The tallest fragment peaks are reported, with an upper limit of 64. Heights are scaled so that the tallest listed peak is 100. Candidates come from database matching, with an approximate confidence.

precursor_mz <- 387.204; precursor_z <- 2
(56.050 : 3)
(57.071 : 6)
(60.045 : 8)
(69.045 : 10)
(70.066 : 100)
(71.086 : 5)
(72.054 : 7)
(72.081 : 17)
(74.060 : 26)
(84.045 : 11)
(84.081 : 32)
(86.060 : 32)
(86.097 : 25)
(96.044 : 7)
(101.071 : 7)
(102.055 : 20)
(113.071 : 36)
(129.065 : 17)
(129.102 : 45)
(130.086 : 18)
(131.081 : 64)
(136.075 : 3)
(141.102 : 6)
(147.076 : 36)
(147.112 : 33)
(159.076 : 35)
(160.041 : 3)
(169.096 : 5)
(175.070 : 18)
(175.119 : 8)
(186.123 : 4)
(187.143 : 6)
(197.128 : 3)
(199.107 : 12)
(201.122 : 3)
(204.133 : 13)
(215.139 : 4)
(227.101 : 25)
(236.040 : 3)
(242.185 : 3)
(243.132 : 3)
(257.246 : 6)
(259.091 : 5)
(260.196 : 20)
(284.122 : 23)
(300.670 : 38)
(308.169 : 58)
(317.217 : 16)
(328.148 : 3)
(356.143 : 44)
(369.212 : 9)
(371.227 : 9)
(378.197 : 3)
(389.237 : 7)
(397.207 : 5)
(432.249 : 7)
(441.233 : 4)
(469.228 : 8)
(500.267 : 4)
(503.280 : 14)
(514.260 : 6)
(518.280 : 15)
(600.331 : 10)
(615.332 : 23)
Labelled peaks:
70.07,imm P
74.06,imm T
84.05,imm E-H2O
84.08,imm K-NH3
86.10,imm L/I
102.06,imm E
129.10,y1-H2O
130.09,y1-NH3
131.08,a2
147.11,y1
159.08,b2
242.19,y2-H2O
260.20,y2
308.17,y5++
328.15,int. TPE
356.14,int. PEE
371.23,y3-H2O
378.20,p-H2O++
389.24,y3
469.23,int. PEEL
500.27,y4-H2O
518.28,y4
615.33,y5
Sequence: GTPEELK (prob. 95%)
Matched intensity: 57%
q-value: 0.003
Protein's organism: Nitrospira moscoviensis
Precursor neutral mass: 772.393 Da
Order not shown by the fragments: G1-T2

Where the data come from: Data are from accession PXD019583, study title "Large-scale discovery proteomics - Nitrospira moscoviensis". Taxon: Nitrospira moscoviensis. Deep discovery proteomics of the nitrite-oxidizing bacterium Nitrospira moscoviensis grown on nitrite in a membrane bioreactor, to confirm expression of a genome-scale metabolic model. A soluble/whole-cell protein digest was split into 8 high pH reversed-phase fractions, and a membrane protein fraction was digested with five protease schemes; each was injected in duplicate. Conditions of this sample: run type: fraction series; strain: M-1; genome: NZ_CP011801.1; material: cells; medium: NOB mineral salts medium with nitrite; setting: membrane bioreactor, steady state; extract: soluble protein fraction, high pH reversed-phase fractionated; fraction: high pH fraction 1. Proteolysis: trypsin. Measured on Q Exactive.